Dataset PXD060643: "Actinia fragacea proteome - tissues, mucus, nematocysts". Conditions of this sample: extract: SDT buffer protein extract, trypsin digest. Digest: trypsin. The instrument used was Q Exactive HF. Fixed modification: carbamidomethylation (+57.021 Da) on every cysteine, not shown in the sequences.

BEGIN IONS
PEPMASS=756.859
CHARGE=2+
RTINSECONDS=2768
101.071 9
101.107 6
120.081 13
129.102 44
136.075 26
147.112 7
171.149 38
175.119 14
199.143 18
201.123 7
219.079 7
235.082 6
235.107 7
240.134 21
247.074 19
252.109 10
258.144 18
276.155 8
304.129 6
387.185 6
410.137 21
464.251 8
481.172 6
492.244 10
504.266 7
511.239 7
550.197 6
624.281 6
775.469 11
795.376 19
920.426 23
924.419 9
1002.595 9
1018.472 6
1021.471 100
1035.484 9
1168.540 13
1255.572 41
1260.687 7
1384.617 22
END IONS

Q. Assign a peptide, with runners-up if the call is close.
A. KESFPEGFTWER
Estimated probability: 0.99
Also possible: none

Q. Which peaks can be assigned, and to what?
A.
ion	m/z
y1	175.119
y6	795.376
y7	924.419
y8	1021.471
y8^2+	511.239
y9	1168.540
y10	1255.572
y11	1384.617
b2	258.144
b4	492.244
b2-H2O	240.134
a1	101.107
a4	464.251
int(SF)	235.107
imm. F	120.081

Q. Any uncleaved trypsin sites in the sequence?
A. Cleavage was missed after K1, for a total of 1.

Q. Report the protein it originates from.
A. GFP-like non-fluorescent chromoprotein FP595 (LOC116287602, A0A6P8H3W9, Actinia tenebrosa), residues 81 to 92 (shared; other genes: 1).

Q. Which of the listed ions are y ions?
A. y1, y6, y7, y8, y9, y10 and y11.